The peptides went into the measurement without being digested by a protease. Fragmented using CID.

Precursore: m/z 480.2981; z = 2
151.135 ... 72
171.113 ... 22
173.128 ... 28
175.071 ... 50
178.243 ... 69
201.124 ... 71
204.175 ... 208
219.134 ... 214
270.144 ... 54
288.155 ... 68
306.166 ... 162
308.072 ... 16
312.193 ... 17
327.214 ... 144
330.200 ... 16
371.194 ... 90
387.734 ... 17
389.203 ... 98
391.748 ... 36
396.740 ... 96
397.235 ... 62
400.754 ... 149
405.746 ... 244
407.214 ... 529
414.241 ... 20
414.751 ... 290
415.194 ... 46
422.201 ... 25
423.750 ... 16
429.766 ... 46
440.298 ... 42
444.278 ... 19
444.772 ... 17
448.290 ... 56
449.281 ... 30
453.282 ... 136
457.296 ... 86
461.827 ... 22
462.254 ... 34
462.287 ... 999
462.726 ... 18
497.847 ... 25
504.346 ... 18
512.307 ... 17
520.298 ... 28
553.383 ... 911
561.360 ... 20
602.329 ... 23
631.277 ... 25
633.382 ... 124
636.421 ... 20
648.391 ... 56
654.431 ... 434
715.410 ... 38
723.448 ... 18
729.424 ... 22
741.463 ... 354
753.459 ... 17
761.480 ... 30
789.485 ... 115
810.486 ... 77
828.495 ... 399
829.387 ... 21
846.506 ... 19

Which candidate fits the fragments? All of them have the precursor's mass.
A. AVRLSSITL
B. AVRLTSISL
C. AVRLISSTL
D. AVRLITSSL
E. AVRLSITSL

Candidate D.

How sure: 99%
Peak labels: 219.134 (y2+ +SL), 306.166 (y3+ +S), 407.214 (y4+ +T), 520.298 (y5+ +I), 633.382 (y6+ +L), 789.485 (y7+ +R), 171.113 (b2+ +AV), 327.214 (b3+ +R), 440.298 (b4+ +L), 553.383 (b5+ +I), 654.431 (b6+ +T), 741.463 (b7+ +S), 828.495 (b8+ +S), 414.751 (b8++), 201.124 (y2-H2O+), 288.155 (y3-H2O+), 389.203 (y4-H2O+), 636.421 (b6-H2O+), 723.448 (b7-H2O+), 810.486 (b8-H2O+), 405.746 (b8-H2O++), 175.071 (internal-SS)